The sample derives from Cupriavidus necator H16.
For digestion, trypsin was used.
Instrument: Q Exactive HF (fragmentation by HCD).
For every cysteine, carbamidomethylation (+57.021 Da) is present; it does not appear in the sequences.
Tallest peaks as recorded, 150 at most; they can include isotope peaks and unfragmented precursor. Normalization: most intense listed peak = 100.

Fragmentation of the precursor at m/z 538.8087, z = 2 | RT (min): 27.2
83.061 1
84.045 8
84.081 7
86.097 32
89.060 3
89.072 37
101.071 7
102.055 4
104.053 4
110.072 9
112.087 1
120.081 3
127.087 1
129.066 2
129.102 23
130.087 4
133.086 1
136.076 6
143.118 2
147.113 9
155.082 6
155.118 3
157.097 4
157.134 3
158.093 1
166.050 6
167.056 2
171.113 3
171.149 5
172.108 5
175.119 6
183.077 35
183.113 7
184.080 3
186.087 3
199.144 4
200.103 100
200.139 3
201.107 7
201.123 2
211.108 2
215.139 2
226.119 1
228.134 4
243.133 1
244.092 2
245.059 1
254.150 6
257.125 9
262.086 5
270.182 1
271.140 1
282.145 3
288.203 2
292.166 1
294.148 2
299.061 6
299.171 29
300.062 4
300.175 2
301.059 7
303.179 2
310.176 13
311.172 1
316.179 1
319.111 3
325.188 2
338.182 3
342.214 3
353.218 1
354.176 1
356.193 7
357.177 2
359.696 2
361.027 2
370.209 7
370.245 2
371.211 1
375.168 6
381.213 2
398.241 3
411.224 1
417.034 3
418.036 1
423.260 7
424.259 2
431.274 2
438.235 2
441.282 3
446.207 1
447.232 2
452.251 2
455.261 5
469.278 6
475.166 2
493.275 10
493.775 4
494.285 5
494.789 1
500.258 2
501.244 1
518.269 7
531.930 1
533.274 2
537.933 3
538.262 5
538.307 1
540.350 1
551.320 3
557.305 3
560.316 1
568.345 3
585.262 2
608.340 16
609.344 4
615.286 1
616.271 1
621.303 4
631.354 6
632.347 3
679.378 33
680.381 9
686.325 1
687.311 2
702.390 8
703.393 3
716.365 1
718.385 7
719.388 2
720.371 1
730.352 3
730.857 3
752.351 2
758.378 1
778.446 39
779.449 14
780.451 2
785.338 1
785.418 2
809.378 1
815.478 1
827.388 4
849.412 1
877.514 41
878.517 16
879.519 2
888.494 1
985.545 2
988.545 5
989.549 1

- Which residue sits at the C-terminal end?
  Lysine, i.e. K.

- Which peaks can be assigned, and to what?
  147.113 y1 +K, 310.176 y2 +Y, 423.260 y3 +I, 551.320 y4 +Q, 608.340 y5 +G, 679.378 y6 +A, 778.446 y7 +V, 877.514 y8 +V, 200.103 b2 +AQ, 299.171 b3 +V, 398.241 b4 +V, 469.278 b5 +A, 129.102 y1-H2O, 130.087 y1-NH3, 292.166 y2-H2O, 988.545 y9-NH3, 183.077 b2-NH3, 282.145 b3-NH3, 381.213 b4-NH3, 452.251 b5-NH3, 172.108 a2, 370.245 a4, 441.282 a5, 129.066 int. AG, 143.118 int. VA-CO, 158.093 int. GQ-CO, 171.113 int. VA, 171.149 int. VV-CO, 186.087 int. GQ, 199.144 int. VV, 200.139 int. QV-CO, 228.134 int. QV, 257.125 int. AGQ, 270.182 int. VVA, 356.193 int. VAGQ, 370.209 int. AGQI, 84.045 imm Q-NH3, 84.081 imm K-NH3, 86.097 imm L/I, 101.071 imm Q, 136.076 imm Y, 184.080 b2-NH3 isotope, 201.107 b2 isotope, 300.175 b3 isotope, 371.211 int. AGQI isotope, 424.259 y3 isotope, 609.344 y5 isotope, 680.381 y6 isotope, 779.449 y7 isotope, 780.451 y7 2nd isotope, 878.517 y8 isotope, 879.519 y8 2nd isotope, 989.549 y9-NH3 isotope

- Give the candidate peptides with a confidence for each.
  AQVVAGQIYK
Conf.: secure
Another precursor seems to contribute: M[Oxidation]NIAIAGASGR, charge 2, m/z 538.78; its peaks: 175.119 y1, 262.086 b2, 375.168 b3, 446.207 b4, 447.232 y5, 518.269 y6, 631.354 y7, 702.390 y8, 815.478 y9